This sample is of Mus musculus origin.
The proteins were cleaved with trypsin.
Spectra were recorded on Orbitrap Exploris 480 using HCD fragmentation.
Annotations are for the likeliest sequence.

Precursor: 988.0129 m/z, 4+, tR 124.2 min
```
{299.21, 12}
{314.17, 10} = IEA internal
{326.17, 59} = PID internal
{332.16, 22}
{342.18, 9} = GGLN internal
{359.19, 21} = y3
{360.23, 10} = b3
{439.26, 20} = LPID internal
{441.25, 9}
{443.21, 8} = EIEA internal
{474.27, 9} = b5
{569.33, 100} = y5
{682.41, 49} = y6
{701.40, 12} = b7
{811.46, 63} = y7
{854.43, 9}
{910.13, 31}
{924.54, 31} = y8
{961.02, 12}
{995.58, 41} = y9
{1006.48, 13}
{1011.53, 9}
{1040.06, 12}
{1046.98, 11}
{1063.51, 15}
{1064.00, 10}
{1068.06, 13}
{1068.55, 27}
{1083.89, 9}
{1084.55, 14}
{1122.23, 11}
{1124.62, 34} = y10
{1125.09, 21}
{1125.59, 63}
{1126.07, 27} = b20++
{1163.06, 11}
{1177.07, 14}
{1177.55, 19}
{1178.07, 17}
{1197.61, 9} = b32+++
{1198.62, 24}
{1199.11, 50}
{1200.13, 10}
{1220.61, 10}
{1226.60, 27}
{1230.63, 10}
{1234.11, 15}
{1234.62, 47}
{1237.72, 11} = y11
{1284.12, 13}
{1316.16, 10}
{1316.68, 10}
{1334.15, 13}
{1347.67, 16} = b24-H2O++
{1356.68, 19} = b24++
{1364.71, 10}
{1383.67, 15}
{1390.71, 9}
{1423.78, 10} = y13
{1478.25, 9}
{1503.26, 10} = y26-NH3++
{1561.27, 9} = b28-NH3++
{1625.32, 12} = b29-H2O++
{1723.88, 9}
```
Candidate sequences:
- IFVGGLNPEATEEKIREYFGQFGEIEAIELPIDPK (prob. 0.90)
Modifications: none
Cleavages seen: 13 of 34
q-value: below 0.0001
Source protein: Heterogeneous nuclear ribonucleoprotein A/B (Hnrnpab, Q99020)
Protein positions: 161-195
Taxon: Mus musculus
Precursor neutral mass: 3948.022 Da
Order not fixed by the main ion series: I1-V3, L6-N7, P8-G20, Q21-F22, G23-E24, P31-I32, D33-K35